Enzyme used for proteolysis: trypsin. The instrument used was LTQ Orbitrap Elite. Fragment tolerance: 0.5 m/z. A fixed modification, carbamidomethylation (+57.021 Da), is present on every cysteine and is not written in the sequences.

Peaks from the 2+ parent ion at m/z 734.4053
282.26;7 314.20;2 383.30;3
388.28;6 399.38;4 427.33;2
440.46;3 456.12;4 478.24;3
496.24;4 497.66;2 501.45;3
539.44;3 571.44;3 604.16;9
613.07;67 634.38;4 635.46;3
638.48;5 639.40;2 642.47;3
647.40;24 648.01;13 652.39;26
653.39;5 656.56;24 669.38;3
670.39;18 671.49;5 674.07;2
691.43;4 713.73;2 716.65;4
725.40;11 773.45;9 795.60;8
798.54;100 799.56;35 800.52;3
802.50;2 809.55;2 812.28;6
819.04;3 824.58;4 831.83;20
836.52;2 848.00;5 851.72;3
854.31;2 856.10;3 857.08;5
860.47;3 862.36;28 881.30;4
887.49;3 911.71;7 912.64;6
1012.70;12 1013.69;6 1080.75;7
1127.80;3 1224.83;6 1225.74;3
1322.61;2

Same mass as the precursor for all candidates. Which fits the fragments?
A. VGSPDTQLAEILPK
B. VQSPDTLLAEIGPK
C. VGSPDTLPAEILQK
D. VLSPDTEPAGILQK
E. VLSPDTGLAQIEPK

VGSPDTLPAEILQK, candidate C.

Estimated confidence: firm, 99%
What each peak is:
- y3, 388.28
- y4, 501.45
- b6-H2O, 539.44
- y11-H2O 2+, 604.16
- y11 2+, 613.07
- a7, 642.47
- y12-H2O 2+, 647.40
- b7-H2O, 652.39
- b7-H2O 13C, 653.39
- y12 2+, 656.56
- b7, 670.39
- b7 13C, 671.49
- precursor-H2O 2+, 725.40
- y7, 798.54
- y7 13C, 799.56
- y8, 911.71
- y9, 1012.70
- y9 13C, 1013.69
- b11, 1080.75
- y10, 1127.80
- y11, 1224.83
- y11 13C, 1225.74